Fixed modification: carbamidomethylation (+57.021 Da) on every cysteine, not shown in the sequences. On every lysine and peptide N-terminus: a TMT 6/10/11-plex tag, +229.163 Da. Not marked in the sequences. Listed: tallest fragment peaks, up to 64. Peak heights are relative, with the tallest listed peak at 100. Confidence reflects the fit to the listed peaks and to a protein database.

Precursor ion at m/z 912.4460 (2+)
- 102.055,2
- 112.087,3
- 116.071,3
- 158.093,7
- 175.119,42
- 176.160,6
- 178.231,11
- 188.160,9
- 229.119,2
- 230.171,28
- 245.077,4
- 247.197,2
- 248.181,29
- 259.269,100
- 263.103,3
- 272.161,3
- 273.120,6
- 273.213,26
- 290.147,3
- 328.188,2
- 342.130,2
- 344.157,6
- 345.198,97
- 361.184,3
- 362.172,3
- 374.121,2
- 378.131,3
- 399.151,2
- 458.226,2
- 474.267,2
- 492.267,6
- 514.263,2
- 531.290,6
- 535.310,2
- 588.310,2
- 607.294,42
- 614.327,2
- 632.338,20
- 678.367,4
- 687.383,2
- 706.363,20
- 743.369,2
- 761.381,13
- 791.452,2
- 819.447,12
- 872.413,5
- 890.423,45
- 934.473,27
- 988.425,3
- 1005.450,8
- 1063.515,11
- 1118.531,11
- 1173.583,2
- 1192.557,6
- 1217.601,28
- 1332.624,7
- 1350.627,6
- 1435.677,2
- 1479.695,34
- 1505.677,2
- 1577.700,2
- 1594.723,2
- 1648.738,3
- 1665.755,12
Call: N[+0.9840]FDVLDEETGLADR (prob. 99%)
Molecular formula: C75[13C]4H123N18[15N]O30
Bond coverage: 13 of 13
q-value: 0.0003
Protein match: Alkyl hydroperoxide reductase C (ahpC, P80239)
Residues: 107-120
Measured neutral mass: 1822.877 Da
Annotated peaks: 102.055 [E immonium], 112.087 [R-17 immonium], 158.093 [y1-17], 175.119 [y1], 229.119 [int(LD)], 230.171 [whole tag], 245.077 [int(DE)], 263.103 [int(FD)], 272.161 [int(TGL)], 273.120 [y2-17], 290.147 [y2], 328.188 [int(DVL)], 344.157 [y3-17], 345.198 [b1], 361.184 [y3], 362.172 [int(FDV)], 374.121 [int(DEE)], 474.267 [y4], 492.267 [b2], 514.263 [y5-17], 531.290 [y5], 607.294 [b3], 614.327 [y6-18], 632.338 [y6], 678.367 [a4], 706.363 [b4], 743.369 [y7-18], 761.381 [y7], 791.452 [a5], 819.447 [b5], 872.413 [y8-18], 890.423 [y8], 934.473 [b6], 988.425 [y9-17], 1005.450 [y9], 1063.515 [b7], 1118.531 [y10], 1192.557 [b8], 1217.601 [y11], 1332.624 [y12], 1350.627 [b10], 1479.695 [y13]

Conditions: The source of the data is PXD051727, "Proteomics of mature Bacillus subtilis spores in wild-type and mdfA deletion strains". Biological source: Bacillus subtilis PY79. Digestion was done with trypsin. Recorded on Orbitrap Fusion.